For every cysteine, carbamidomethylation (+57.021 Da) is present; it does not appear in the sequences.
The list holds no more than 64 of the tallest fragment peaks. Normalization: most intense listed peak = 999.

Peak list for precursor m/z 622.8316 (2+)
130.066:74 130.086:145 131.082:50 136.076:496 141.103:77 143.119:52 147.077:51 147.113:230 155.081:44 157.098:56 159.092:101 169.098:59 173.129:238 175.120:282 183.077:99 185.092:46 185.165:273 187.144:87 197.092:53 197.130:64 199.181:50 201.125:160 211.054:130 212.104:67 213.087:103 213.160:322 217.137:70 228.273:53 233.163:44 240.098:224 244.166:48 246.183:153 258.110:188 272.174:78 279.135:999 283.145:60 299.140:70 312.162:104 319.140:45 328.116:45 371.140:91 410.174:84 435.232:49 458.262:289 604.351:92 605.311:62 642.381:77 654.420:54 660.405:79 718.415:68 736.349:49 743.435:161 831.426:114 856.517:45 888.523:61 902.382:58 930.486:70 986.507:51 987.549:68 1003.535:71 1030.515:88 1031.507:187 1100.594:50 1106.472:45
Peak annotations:
147.11: y1
246.18: y2
458.26: y4
642.38: y6
743.44: y7
856.52: y8
987.55: y9
258.11: b2
130.09: y1-NH3
240.10: b2-H2O
371.14: b3-H2O
Proposed peptides:
1) EQMITALPDVK (confidence 0.99)
Mass error: +0.3 ppm
Backbone bonds with an ion: 7 of 10
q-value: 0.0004
Source protein: protein-serine/threonine phosphatase (101741975, A0A8R2ANU5)
Residues: 535-545
Protein's organism: Bombyx mori
Precursor neutral mass: 1243.649 Da
Order not fixed by the main ion series: E1-Q2, A6-L7, P8-D9

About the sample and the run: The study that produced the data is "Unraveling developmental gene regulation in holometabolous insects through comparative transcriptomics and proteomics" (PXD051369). This sample is of Bombyx mori origin. The sample: material: whole animal; time: pupa, day 3 post-pupation; stage: pupa. The digesting enzyme was trypsin. Tandem mass spectra were obtained on Orbitrap Exploris 480 by means of HCD fragmentation.